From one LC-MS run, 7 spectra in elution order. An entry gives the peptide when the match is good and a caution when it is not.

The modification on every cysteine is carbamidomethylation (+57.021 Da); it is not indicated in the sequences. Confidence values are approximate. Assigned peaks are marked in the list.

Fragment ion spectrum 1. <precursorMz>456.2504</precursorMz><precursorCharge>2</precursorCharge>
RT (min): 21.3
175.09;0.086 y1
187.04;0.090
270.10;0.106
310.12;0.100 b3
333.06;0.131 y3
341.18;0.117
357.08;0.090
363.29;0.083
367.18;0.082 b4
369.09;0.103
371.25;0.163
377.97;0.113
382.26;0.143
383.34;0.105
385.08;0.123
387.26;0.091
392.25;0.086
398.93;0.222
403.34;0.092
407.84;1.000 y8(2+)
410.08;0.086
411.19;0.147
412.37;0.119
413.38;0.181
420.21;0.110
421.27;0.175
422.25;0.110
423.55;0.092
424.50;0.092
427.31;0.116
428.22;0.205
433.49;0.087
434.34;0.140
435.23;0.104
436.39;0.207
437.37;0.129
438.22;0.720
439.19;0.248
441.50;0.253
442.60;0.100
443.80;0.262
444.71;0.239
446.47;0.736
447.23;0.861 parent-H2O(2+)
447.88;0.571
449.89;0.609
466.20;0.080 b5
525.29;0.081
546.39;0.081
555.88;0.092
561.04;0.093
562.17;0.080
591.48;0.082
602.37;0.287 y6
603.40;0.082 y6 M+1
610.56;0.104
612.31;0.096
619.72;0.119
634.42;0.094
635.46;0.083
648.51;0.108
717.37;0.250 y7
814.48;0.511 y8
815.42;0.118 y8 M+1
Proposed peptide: PPDGVLASR
Match probability: 0.99
Elemental formula: C39H66N12O13
Monoisotopic mass: 910.4872 Da

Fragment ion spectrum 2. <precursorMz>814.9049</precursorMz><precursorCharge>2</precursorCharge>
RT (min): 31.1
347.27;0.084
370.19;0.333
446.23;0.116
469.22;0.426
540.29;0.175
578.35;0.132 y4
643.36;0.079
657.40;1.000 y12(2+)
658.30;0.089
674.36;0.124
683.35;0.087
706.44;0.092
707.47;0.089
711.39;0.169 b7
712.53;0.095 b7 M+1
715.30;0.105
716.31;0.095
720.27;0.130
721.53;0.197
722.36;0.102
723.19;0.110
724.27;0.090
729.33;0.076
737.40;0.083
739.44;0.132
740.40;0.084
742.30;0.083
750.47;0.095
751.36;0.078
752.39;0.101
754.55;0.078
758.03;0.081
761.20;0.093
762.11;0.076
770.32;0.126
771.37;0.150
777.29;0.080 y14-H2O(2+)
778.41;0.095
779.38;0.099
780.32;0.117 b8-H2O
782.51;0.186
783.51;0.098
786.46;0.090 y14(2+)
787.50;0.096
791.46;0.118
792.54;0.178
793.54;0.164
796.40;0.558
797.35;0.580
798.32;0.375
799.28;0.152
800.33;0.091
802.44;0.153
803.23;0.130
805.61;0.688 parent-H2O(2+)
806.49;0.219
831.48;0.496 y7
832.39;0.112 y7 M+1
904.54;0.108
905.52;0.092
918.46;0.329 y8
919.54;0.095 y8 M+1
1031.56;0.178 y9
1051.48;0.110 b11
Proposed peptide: GEEPGQLSPGVQFQR
Match probability: 0.99
Elemental formula: C70H109N21O24
Monoisotopic mass: 1627.7954 Da

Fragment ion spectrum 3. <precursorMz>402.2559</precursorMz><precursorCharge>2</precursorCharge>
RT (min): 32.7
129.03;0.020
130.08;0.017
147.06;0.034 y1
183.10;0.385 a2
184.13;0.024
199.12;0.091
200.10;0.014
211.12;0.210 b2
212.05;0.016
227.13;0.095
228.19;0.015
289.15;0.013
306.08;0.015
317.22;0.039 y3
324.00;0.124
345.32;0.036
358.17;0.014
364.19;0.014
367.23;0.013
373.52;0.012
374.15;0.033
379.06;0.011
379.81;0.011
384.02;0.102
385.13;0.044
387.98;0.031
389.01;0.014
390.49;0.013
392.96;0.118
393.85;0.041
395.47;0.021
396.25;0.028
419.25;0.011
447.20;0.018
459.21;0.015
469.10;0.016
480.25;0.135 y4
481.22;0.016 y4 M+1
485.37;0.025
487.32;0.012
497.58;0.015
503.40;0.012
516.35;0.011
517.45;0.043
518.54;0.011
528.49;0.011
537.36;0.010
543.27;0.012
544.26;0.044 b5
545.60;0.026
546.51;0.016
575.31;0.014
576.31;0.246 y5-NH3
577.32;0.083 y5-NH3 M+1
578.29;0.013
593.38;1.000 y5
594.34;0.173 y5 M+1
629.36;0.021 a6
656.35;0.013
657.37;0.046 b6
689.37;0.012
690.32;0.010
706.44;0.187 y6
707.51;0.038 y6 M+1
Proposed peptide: PIIYGIK
Match probability: 0.99
Elemental formula: C40H66N8O9
Monoisotopic mass: 802.4953 Da

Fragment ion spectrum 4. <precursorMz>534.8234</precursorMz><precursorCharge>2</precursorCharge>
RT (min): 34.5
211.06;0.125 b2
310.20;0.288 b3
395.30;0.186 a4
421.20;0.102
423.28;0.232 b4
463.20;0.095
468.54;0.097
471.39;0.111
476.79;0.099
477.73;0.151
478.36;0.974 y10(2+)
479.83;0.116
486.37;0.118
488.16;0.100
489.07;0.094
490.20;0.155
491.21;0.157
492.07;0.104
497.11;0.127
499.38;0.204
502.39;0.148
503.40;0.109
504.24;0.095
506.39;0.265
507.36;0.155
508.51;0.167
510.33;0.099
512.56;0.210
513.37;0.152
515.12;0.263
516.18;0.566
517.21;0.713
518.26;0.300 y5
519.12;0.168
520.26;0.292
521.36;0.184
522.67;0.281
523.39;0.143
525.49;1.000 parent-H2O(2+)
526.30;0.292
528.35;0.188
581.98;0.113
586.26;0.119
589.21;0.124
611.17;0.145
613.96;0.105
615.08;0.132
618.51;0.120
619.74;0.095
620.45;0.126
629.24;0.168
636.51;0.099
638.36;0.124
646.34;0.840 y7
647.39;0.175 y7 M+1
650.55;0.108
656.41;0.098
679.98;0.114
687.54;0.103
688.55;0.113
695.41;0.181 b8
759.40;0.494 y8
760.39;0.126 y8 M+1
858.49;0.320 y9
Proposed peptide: LPVLGAGSLNK
Match probability: 0.99
Elemental formula: C48H85N13O14
Monoisotopic mass: 1067.6339 Da

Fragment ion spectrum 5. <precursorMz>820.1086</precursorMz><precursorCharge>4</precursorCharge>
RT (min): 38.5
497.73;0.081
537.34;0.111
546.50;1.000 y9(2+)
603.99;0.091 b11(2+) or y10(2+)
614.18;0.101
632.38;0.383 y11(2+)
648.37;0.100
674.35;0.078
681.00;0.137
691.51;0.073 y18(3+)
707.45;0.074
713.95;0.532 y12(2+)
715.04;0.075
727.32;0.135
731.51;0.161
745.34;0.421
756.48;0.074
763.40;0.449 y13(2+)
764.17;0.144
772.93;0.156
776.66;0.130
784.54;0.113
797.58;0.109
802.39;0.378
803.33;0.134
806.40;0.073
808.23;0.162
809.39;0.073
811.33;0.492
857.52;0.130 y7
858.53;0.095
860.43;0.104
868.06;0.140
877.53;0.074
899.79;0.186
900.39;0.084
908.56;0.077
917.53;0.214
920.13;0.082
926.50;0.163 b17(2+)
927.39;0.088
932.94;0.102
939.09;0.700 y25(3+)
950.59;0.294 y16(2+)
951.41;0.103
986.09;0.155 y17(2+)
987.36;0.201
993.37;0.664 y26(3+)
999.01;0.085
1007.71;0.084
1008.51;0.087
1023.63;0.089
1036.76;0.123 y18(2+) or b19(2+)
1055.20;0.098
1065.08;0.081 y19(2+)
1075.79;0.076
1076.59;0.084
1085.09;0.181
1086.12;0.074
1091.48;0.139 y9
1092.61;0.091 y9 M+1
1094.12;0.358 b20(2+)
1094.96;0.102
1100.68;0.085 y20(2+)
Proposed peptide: N[Deamidated]GQYGCHPYAGTATCLVYGDPHYVTFDGR
Match probability: 0.70
Could also be: NGQ[Deamidated]YGCHPYAGTATCLVYGDPHYVTFDGR [0.20]

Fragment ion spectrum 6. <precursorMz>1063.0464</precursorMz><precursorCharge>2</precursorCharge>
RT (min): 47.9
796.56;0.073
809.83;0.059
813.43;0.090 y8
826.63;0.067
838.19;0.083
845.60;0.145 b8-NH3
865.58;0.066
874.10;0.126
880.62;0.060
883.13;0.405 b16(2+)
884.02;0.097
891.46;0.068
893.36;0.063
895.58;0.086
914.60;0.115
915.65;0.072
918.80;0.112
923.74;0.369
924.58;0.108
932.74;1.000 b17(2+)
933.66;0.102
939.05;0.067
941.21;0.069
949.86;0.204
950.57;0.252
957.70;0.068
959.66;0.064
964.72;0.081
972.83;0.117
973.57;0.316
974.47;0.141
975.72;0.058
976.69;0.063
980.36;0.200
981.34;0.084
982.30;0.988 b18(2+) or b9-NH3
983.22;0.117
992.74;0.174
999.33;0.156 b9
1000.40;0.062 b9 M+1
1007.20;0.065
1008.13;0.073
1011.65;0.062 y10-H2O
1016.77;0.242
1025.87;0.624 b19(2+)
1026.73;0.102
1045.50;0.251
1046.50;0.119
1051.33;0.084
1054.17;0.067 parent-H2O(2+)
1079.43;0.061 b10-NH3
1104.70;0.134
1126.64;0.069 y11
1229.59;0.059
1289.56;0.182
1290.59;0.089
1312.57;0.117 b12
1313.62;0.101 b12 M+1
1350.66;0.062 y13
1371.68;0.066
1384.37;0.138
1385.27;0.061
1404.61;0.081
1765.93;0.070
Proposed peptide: SSNPYLLSHPSEPLELVVSG
Match probability: 0.99
Elemental formula: C95H149N23O32
Monoisotopic mass: 2124.0739 Da

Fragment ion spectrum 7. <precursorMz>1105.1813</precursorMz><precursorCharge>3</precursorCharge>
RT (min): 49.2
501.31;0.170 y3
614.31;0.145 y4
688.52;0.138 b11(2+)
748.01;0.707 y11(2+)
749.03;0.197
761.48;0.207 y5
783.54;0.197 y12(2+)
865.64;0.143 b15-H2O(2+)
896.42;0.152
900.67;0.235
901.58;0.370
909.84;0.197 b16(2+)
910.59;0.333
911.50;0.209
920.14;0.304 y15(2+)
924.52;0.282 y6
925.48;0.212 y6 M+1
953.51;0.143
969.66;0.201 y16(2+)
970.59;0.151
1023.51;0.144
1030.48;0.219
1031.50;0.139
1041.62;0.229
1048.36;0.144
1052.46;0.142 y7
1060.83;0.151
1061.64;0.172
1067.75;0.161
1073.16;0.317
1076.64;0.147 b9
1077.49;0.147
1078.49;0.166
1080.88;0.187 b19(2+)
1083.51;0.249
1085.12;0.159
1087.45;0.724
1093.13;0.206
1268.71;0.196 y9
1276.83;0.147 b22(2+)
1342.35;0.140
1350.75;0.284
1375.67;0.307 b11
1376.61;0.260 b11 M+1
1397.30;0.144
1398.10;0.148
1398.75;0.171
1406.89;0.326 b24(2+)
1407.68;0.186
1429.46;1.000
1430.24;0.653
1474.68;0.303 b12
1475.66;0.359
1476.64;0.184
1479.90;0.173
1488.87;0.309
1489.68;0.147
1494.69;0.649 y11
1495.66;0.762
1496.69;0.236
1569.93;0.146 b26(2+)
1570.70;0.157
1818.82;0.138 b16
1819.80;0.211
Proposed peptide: SYQVSLHCTWLVGTDAPEDTQYFLYYR with an M+1 precursor
Match probability: 0.75
Could also be: SYQ[Deamidated]VSLHCTWLVGTDAPEDTQYFLYYR [0.15]

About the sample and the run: Conditions of this sample: run type: standard; material: synthetic tryptic peptide pool. The fragmentation method was CID, and the measurements were made on Orbitrap Fusion ETD. Expect fragment mass errors of up to 0.5 m/z. Origin: chemical peptide synthesis.